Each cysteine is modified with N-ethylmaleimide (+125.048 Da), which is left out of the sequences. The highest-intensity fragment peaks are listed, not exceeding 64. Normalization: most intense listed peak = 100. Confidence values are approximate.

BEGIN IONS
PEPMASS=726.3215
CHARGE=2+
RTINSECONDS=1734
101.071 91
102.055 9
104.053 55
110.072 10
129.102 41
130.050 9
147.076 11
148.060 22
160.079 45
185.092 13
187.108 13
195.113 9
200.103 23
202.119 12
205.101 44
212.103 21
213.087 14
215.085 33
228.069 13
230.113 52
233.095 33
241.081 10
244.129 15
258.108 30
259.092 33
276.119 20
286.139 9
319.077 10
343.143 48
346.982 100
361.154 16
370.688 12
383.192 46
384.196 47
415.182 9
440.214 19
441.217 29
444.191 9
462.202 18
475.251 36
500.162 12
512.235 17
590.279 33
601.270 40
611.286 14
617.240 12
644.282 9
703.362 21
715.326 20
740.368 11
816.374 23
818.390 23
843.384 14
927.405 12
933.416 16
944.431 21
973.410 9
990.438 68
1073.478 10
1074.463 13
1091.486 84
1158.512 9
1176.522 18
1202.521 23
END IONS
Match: MTQTGDDLDKAQE (99%)
Bonds covered: 10 of 12
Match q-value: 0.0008
Source protein: Tropomyosin isoforms a/b/d/f (lev-11, Q22866)
Protein's organism: Caenorhabditis elegans
Observed mass: 1450.628 Da
Residues the ladder does not order: M1-T2, K10-A11
Peak labels: {"148.060": "y1+", "276.119": "y2+", "475.251": "y4+", "590.279": "y5+", "703.362": "y6+", "818.390": "y7+", "933.416": "y8+", "990.438": "y9+", "1091.486": "y10+", "233.095": "b2+", "361.154": "b3+", "462.202": "b4+", "1176.522": "b11+", "130.050": "y1-H2O+", "258.108": "y2-H2O+", "259.092": "y2-NH3+", "973.410": "y9-NH3+", "1073.478": "y10-H2O+", "1074.463": "y10-NH3+", "1202.521": "y11-NH3+", "601.270": "y11-H2O++", "215.085": "b2-H2O+", "343.143": "b3-H2O+", "444.191": "b4-H2O+", "1158.512": "b11-H2O+", "644.282": "b12-NH3++", "205.101": "a2+", "200.103": "AQ internal", "202.119": "TQ-CO internal", "212.103": "TQ-H2O internal", "230.113": "TQ internal", "244.129": "DK internal", "101.071": "Imm-Q", "102.055": "Imm-E", "104.053": "Imm-M"}

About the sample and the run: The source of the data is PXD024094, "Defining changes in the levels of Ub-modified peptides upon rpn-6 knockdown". Species: Caenorhabditis elegans. Sample conditions: material: whole worms; genotype: wild type; time: day 5 of adulthood; extract: diGly (K-ε-GG) peptide enrichment; treatment: vector RNAi (control). Proteins were digested with trypsin. Mass spectrometer: Q Exactive HF. Fragmentation method: HCD.